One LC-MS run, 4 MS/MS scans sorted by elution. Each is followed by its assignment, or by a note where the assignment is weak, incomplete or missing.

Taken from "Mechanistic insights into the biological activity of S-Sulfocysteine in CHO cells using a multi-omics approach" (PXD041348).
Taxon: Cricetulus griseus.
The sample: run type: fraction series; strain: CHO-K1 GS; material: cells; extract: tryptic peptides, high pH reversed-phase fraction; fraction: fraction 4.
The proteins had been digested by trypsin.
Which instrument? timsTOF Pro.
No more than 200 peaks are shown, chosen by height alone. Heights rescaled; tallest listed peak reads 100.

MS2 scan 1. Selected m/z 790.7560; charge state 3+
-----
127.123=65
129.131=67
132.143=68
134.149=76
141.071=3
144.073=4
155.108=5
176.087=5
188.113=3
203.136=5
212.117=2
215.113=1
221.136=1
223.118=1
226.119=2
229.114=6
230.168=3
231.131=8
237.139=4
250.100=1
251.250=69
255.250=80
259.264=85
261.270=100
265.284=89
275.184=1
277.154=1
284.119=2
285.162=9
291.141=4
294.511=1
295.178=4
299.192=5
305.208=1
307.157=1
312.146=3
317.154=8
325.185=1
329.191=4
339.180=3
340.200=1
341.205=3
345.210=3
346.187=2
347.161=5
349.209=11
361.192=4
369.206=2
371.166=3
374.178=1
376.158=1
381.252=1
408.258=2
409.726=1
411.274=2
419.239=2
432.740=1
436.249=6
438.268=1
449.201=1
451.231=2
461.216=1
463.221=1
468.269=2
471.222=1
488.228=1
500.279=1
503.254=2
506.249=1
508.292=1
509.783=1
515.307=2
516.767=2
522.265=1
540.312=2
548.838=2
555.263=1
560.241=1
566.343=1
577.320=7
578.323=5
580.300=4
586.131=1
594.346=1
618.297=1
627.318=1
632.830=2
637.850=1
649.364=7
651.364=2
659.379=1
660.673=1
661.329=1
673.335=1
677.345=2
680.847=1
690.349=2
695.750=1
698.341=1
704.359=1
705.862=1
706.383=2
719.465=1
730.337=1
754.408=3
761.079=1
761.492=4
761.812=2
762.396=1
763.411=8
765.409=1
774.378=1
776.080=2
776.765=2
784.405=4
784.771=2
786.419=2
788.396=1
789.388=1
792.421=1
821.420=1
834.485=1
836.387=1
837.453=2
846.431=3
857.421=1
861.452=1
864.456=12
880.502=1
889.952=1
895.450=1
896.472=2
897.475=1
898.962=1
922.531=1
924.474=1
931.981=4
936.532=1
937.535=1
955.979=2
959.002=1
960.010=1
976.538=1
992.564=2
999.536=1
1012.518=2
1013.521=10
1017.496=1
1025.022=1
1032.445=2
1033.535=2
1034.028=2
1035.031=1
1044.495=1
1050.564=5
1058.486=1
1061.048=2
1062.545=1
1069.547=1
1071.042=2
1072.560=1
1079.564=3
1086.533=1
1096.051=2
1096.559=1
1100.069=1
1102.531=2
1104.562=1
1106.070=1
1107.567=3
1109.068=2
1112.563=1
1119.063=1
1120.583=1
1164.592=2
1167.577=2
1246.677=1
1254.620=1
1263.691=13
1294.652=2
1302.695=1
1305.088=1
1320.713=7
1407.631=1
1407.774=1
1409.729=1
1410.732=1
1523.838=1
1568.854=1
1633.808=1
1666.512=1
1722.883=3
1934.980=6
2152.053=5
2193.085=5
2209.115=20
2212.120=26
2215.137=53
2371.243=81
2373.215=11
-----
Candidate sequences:
* (tmtpro)-MAAAGGTVSGPSSAC(cam)K(tmtpro)PGR	0.90
Ions assigned: reporter at 134.149; reporter at 132.143; reporter at 129.131; reporter at 127.123; y9 at 1263.691; b7 at 864.456; b6 at 763.411; y10 at 1320.713; b4 at 649.364; y18 at 1934.980; b1 at 436.249; b9 at 1050.564; y3 at 329.191; y4 at 761.492; b7-H2O at 846.431; b10 at 1107.567; b5 at 706.383; a1 at 408.258; y6 at 992.564; b17-H2O^2 at 1061.048; b16-H2O^2 at 1012.518; y15^2 at 861.452; y7-NH3 at 1062.545; y2-NH3 at 215.113; y4^2 at 381.252; y11^2 at 704.359; y10-H2O at 1302.695; y18-H2O^2 at 959.002

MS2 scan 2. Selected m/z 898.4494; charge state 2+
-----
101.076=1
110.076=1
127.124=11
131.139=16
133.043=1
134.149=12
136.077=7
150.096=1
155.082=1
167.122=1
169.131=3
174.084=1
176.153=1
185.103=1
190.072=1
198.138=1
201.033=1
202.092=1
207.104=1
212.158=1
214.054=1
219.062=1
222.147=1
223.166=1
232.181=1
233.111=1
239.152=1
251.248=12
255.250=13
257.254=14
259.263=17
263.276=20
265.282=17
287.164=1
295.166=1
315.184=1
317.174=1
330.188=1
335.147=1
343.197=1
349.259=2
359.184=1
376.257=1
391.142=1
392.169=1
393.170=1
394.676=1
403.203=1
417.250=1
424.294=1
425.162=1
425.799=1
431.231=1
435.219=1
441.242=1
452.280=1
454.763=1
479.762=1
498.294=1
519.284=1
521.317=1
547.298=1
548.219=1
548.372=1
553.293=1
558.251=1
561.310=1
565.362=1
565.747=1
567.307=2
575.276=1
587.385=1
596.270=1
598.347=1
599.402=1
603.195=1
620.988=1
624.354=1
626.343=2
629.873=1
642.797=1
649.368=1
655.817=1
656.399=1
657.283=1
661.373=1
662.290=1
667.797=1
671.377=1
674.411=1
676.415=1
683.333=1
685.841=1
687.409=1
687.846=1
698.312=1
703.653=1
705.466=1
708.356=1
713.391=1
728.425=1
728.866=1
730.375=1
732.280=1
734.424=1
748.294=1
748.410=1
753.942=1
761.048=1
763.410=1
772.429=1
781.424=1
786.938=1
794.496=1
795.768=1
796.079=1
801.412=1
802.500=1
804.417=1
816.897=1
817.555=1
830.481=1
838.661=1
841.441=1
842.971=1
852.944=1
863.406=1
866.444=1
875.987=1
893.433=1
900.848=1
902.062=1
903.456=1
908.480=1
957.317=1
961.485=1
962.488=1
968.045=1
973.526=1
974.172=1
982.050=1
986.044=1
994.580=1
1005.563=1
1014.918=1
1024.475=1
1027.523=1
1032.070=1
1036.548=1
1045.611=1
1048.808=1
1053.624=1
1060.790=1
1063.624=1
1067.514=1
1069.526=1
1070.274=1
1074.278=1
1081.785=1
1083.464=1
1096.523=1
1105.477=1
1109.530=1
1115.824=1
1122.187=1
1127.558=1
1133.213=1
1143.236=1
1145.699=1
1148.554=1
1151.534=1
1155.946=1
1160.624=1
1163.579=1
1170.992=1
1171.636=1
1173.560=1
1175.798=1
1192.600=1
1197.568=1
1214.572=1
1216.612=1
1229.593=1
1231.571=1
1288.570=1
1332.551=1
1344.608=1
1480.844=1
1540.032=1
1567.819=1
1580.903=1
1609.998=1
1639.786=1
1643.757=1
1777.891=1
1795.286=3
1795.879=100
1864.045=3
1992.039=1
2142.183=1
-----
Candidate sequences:
* (tmtpro)-FDYYMPVIAGC(cam)R	0.60
* another sequence or form	0.40
Ions assigned: prec at 1795.879; reporter at 131.139; reporter at 134.149; reporter at 127.124; immonium Y at 136.077; b2 at 567.307; y8 at 903.456; y10 at 1229.593; immonium C(cam) at 133.043; b3 at 730.375; b4 at 893.433; b5 at 1024.475; y3 at 392.169; y11 at 1344.608; a1 at 424.294; b1 at 452.280; y2 at 335.147

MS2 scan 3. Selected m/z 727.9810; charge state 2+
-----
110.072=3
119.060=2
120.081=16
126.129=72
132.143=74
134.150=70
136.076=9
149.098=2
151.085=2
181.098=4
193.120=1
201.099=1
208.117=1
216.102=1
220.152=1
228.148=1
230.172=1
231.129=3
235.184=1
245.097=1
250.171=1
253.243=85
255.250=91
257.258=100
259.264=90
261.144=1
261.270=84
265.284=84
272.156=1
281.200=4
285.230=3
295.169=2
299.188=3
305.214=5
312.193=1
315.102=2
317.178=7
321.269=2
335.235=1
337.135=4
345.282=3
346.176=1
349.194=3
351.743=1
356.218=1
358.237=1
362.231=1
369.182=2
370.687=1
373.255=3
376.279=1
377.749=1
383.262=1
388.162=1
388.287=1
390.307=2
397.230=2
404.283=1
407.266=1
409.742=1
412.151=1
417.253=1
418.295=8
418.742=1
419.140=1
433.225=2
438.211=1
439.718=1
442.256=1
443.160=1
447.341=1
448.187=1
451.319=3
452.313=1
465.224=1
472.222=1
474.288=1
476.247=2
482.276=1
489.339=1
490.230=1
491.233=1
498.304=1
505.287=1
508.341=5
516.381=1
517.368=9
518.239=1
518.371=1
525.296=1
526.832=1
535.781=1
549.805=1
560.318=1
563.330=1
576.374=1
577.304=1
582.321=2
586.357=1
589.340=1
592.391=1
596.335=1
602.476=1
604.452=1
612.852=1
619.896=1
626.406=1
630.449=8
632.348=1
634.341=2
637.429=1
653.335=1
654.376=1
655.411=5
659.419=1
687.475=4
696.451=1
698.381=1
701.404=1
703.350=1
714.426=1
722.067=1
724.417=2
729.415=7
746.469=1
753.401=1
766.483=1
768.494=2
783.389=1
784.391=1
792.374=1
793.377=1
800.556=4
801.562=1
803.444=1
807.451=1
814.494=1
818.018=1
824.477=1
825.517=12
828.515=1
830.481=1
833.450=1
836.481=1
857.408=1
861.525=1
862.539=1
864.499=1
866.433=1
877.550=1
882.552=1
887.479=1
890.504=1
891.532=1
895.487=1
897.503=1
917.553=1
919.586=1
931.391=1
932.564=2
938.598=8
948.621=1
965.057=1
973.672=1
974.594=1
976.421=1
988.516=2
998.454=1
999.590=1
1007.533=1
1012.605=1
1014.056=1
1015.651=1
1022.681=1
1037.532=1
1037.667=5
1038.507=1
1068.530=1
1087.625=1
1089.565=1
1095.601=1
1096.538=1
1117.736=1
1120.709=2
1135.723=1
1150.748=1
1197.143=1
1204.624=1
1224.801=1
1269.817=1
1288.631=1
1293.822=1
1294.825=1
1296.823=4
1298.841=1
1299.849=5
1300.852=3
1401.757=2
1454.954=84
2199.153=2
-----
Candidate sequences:
* (tmtpro)-IVIGLFGK(tmtpro)	0.90
Ions assigned: prec at 1454.954; reporter at 132.143; reporter at 126.129; reporter at 134.150; immonium F at 120.081; y5 at 825.517; b2 at 517.368; b1 at 418.295; y6 at 938.598; b3 at 630.449; y2 at 508.341; whole tag at 305.214; y3 at 655.411; y7 at 1037.667; b4 at 687.475; b5 at 800.556; y1 at 451.319; a1 at 390.307; y4 at 768.494; b5 13C at 801.562; b2 13C at 518.371

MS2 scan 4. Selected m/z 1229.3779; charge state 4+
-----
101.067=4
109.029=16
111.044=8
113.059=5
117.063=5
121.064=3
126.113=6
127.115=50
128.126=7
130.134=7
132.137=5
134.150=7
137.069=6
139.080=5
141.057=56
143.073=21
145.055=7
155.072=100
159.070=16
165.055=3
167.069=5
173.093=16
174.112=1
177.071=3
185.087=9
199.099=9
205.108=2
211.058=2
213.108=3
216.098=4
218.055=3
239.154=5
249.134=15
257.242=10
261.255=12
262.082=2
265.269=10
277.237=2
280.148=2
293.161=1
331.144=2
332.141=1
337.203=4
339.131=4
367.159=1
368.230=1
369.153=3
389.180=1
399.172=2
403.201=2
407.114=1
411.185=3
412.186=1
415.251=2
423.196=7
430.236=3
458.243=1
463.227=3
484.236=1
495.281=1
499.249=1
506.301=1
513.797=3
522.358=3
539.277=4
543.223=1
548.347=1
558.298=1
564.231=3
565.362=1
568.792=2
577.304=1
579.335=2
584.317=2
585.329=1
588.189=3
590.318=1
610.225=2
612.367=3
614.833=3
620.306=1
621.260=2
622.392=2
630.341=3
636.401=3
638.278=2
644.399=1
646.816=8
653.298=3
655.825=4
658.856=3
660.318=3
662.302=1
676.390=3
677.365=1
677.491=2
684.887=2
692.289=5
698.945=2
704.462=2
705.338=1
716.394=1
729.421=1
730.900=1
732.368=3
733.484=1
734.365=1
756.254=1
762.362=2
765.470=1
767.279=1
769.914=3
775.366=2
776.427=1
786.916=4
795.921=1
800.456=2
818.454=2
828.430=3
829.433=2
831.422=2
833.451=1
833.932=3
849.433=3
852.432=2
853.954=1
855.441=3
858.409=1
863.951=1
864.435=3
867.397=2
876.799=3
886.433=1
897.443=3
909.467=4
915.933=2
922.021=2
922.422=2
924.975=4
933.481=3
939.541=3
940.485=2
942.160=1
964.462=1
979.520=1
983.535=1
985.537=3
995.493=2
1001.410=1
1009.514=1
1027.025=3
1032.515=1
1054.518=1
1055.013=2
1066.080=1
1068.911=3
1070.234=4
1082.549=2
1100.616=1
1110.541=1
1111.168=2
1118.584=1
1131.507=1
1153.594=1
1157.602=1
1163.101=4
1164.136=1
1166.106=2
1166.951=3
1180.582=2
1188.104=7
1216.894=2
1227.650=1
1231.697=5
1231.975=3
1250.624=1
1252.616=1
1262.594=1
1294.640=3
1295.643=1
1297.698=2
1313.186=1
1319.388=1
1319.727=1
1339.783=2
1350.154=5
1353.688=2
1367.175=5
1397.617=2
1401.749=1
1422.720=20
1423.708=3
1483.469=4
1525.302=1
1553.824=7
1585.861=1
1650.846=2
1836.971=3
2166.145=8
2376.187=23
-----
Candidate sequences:
* (tmtpro)-WSPTYDVSSILTSIQSLLDEPNPNSPANSQAAQLYQENK(tmtpro)	0.60
* another sequence or form	0.40
Ions assigned: b10-H2O at 1422.720; b17-NH3 at 2166.145; y19^2 at 1188.104; reporter at 128.126; b11 at 1553.824; reporter at 134.150; reporter at 130.134; reporter at 132.137; y14-NH3^2 at 924.975; y3-H2O at 676.390; y5 at 985.537; y14^2 at 933.481; y12^2 at 849.433; b14-H2O at 1836.971; y17^2 at 1082.549; y9^2 at 684.887; y8 at 1297.698; y2 at 565.362; y20^2 at 1252.616; b7 at 1153.594; b6 at 1054.518; b4 at 776.427; y2-NH3 at 548.347